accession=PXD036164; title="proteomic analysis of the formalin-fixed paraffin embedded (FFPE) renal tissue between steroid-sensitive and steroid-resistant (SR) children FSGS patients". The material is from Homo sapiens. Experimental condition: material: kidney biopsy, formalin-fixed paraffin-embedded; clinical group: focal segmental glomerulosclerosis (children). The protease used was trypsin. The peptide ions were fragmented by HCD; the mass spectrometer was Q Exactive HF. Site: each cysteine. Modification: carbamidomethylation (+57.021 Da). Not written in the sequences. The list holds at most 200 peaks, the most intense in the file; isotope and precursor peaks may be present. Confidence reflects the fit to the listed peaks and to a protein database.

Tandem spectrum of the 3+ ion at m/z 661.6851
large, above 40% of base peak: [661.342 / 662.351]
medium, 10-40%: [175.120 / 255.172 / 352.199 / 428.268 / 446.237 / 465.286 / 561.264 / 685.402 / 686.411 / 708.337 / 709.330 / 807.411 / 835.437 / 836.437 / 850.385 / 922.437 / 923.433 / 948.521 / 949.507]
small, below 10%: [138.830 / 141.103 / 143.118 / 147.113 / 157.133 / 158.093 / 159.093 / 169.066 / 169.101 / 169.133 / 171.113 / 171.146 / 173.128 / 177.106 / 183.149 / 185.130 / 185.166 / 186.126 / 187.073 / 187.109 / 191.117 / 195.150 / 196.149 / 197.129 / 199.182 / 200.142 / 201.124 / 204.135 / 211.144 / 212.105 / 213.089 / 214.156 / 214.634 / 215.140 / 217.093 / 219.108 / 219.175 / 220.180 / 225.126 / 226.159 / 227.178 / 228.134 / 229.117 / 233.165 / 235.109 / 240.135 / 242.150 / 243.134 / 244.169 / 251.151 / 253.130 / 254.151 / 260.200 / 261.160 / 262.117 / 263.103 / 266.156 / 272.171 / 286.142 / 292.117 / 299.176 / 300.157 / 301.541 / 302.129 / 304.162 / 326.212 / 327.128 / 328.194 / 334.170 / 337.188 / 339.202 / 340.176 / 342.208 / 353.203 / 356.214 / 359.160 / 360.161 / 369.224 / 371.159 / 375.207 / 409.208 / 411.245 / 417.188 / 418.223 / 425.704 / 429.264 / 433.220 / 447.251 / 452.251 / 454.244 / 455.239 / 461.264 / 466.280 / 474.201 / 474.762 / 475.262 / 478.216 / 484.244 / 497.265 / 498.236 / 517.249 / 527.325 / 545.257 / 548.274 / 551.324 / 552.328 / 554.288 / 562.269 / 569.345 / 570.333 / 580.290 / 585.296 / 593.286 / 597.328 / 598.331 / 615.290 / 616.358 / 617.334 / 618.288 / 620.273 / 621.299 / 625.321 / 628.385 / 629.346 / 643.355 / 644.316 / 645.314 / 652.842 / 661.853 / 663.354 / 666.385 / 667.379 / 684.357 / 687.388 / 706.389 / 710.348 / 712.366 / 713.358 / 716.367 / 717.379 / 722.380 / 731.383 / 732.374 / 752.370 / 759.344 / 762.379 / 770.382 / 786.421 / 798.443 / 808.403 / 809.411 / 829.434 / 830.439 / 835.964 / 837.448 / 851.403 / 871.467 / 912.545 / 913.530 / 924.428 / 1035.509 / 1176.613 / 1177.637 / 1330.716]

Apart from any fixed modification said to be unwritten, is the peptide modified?
No, none.

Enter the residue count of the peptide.
Peptide length = 18 residues.

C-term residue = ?
Arginine [R].

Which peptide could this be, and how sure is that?
TIHLPSGEILDVFDAAER
Reliability: almost certain, 99%

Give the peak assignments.
y1 = 175.120 | y2 = 304.162 | y3 = 375.207 | y4 = 446.237 | y5 = 561.264 | y6 = 708.337 | y7 = 807.411 | y8 = 922.437 | y9 = 1035.509 | b2 = 215.140 | b3 = 352.199 | b4 = 465.286 | b7 = 706.389 | b8 = 835.437 | b8++ = 418.223 | b9 = 948.521 | b9++ = 474.762 | b11 = 1176.613 | y1-NH3 = 158.093 | b2-H2O = 197.129 | b8-H2O++ = 409.208 | b12-H2O++ = 629.346 | internal GEI = 300.157 | internal PSGE = 371.159 | internal PSGEI = 484.244 | internal PSGEIL = 597.328 | b3 isotope = 353.203 | y5 isotope = 562.269 | b8 isotope = 836.437 | b8 2nd isotope = 837.448 | y8 isotope = 923.433 | y8 2nd isotope = 924.428

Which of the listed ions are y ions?
y1, y2, y3, y4, y5, y6, y7, y8 and y9.

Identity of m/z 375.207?
The annotation at m/z 375.207 is y3, which stands for the last 3 residues (AER), charge 1+.

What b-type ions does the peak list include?
b2, b3, b4, b7, b8, b9 and b11.